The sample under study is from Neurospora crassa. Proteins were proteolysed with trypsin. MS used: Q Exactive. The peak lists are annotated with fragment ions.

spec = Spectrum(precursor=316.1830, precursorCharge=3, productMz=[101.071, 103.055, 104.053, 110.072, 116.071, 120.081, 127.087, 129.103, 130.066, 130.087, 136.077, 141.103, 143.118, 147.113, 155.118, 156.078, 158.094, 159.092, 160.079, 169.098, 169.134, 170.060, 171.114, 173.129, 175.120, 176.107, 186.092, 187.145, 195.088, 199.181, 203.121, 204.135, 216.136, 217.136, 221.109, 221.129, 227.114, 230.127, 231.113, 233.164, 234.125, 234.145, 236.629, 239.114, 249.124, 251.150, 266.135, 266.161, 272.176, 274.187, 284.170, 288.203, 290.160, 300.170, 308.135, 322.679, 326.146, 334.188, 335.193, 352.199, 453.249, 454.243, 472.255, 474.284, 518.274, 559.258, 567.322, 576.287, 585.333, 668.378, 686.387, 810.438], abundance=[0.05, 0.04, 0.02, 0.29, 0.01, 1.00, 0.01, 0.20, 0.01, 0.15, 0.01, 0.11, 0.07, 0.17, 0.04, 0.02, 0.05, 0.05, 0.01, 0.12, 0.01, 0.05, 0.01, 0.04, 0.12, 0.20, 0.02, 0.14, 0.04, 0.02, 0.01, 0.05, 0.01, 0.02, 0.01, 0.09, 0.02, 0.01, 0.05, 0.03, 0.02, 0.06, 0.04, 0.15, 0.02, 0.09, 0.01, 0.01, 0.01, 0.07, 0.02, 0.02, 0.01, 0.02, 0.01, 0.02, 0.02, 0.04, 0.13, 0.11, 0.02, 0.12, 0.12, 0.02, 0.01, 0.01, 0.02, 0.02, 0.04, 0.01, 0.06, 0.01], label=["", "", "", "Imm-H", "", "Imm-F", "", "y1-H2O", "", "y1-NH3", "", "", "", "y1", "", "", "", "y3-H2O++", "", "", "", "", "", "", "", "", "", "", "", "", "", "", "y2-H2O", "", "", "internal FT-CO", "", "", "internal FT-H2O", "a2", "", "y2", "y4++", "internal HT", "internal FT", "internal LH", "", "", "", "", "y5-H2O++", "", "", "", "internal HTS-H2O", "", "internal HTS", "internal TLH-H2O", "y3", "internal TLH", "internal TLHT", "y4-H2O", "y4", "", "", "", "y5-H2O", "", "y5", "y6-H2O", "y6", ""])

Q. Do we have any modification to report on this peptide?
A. No, nothing to report.

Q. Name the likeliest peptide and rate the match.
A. IFTLHTSK
Probability correct: 0.99

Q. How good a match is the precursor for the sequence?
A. From the calculated m/z, 316.1834, an error of -1.3 ppm follows.

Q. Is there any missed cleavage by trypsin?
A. None.

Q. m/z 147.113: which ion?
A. m/z 147.113 is labelled y1, which refers to the last residue (K), charge 1+.